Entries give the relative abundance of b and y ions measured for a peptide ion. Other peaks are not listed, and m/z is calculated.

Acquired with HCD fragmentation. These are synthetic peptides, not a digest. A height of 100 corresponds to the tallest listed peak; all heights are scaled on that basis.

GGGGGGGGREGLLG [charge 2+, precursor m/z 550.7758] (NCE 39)
115.050	50	b2
172.072	57	b3
189.123	91	y2
229.093	38	b4
286.115	21	b5
343.136	4	b6
371.665	3	b10(2+)
400.176	7	b11(2+)
456.718	6	b12(2+)
513.260	6	b13(2+)
613.280	9	b9
644.373	8	y6
701.394	30	y7
742.323	17	b10
758.416	66	y8
799.344	54	b11
815.437	97	y9
872.458	100	y10
912.428	98	b12
929.480	38	y11
986.501	14	y12

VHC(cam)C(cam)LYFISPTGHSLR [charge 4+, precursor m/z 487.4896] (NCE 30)
175.119	6	y1
237.135	13	b2
256.651	3	y4(2+)
279.102	3	b4(2+)
285.161	3	y5(2+)
288.203	1	y2
335.644	4	b5(2+)
335.685	11	y6(2+)
375.235	7	y3
384.212	95	y7(2+)
397.165	11	b3
427.728	100	y8(2+)
484.270	17	y9(2+)
512.294	8	y4
557.196	41	b4
557.804	15	y10(2+)
569.315	28	y5
639.336	5	y11(2+)
670.280	41	b5
670.363	15	y6
767.416	53	y7
833.343	25	b6
854.448	52	y8
967.532	8	y9
980.412	8	b7

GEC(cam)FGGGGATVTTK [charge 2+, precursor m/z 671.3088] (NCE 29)
147.113	6	y1
187.071	13	b2
248.160	7	y2
347.102	46	b3
349.208	20	y3
448.277	7	y4
498.261	3	y11(2+)
549.324	6	y5
551.192	3	b5
578.277	19	y12(2+)
620.361	4	y6
677.383	8	y7
734.404	13	y8
791.426	30	y9
848.447	100	y10
995.516	48	y11
1155.546	8	y12

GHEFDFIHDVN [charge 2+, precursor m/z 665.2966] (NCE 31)
133.061	12	y1
195.088	100	b2
232.129	4	y2
324.130	40	b3
347.156	1	y3
471.199	4	b4
484.215	30	y4
492.222	11	b8(2+)
549.736	71	b9(2+)
586.226	6	b5
597.299	4	y5
599.270	10	b10(2+)
636.786	4	y10(2+)
733.294	12	b6
744.367	3	y6
846.378	19	b7
859.394	4	y7
983.437	2	b8
1006.463	8	y8
1098.464	2	b9
1135.505	9	y9
1197.532	1	b10

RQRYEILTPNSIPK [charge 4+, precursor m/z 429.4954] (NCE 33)
147.113	30	y1
221.138	2	b3(2+)
244.166	86	y2
245.130	2	b5(3+)
302.669	2	b4(2+)
328.192	15	y6(2+)
354.201	5	b8(3+)
357.250	5	y3
367.191	100	b5(2+)
423.733	67	b6(2+)
441.268	1	b3
444.282	12	y4
480.275	78	b7(2+)
530.799	56	b8(2+)
558.325	9	y5
579.325	1	b9(2+)
636.346	8	b10(2+)
655.377	14	y6
679.862	4	b11(2+)
846.458	2	b6

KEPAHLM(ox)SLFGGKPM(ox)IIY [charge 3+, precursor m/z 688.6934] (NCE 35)
182.081	100	y1
258.145	33	b2
282.150	33	b5(2+)
295.165	33	y2
338.692	26	b6(2+)
412.210	48	b7(2+)
426.235	11	b4
455.726	56	b8(2+)
512.268	30	b9(2+)
555.285	4	y4
563.294	44	b5
585.802	7	b10(2+)
614.313	4	b11(2+)
642.824	4	b12(2+)
652.337	37	y5
676.378	15	b6
823.413	7	b7
828.915	4	b15(2+)
837.454	7	y7
855.441	4	y15(2+)
885.458	7	b16(2+)
894.475	19	y8
903.968	4	y16(2+)
910.445	7	b8
1023.529	7	b9
1041.544	19	y9

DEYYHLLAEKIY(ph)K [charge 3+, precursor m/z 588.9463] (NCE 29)
147.113	5	y1
245.077	50	b2
316.164	6	y4(2+)
380.686	2	y5(2+)
390.142	24	y2
408.140	12	b3
411.177	2	b6(2+)
416.204	9	y6(2+)
472.746	8	y7(2+)
503.227	32	y3
529.288	14	y8(2+)
597.818	76	y9(2+)
631.321	17	y4
679.349	70	y10(2+)
708.262	8	b5
760.364	8	y5
760.881	100	y11(2+)
821.346	11	b6
825.402	3	y12(2+)
831.401	24	y6
934.430	7	b7
944.485	25	y7
1005.468	6	b8
1057.569	17	y8
1134.510	4	b9
1194.628	2	y9

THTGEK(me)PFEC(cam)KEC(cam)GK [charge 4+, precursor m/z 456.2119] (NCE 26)
147.113	1	y1
204.134	3	y2
239.114	30	b2
311.155	1	y5(2+)
334.672	3	b6(2+)
340.162	3	b3
364.165	6	y3
385.504	3	y9(3+)
391.170	24	y6(2+)
432.874	5	y10(3+)
443.880	1	b11(3+)
486.894	1	b12(3+)
493.208	11	y4
494.895	17	y12(3+)
521.254	12	b9(2+)
526.226	1	b5
528.578	100	y13(3+)
559.245	10	b14(3+)
574.264	14	y14(3+)
577.752	16	y9(2+)
601.269	5	b10(2+)
621.302	4	y5
648.807	1	y10(2+)
713.329	1	y11(2+)
741.839	6	y12(2+)
781.333	3	y6

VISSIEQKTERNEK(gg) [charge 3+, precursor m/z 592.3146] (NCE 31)
213.160	11	b2
261.156	3	y1
509.767	1	y7(2+)
573.797	2	y8(2+)
638.318	5	y9(2+)
660.342	1	y4
694.860	5	y10(2+)
738.376	8	y11(2+)
781.892	100	y12(2+)
789.385	2	y5
838.434	13	y13(2+)
890.433	8	y6
1018.528	4	y7
1146.586	2	y8
1275.629	2	y9

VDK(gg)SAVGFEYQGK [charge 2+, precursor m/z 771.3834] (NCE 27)
147.113	2	y1
204.134	14	y2
215.103	2	b2
332.193	11	y3
457.241	23	b3
495.256	15	y4
544.273	9	b4
615.310	16	b5
624.299	13	y5
664.336	31	y11(2+)
714.378	33	b6
721.849	13	y12(2+)
771.367	100	y6
828.389	80	y7
918.468	4	b8
927.457	38	y8
998.494	35	y9
1047.510	4	b9
1085.526	48	y10
1210.574	2	b10
1327.664	2	y11
1338.632	3	b11
1442.691	1	y12

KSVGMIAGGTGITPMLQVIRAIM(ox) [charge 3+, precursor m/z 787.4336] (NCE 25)
166.053	92	y1
279.137	17	y2
506.276	17	y4
536.795	17	b12(2+)
587.318	58	b13(2+)
594.336	100	y10(2+)
619.360	33	y5
635.845	8	b14(2+)
644.859	25	y11(2+)
701.365	17	b15(2+)
718.428	25	y6
757.907	17	b16(2+)
821.936	8	b17(2+)
846.487	33	y7
871.471	17	b18(2+)
959.498	17	b11
1006.063	17	b20(2+)
1041.582	25	b21(2+)
1072.582	25	b12
1098.124	58	b22(2+)
1173.630	42	b13
1187.664	42	y10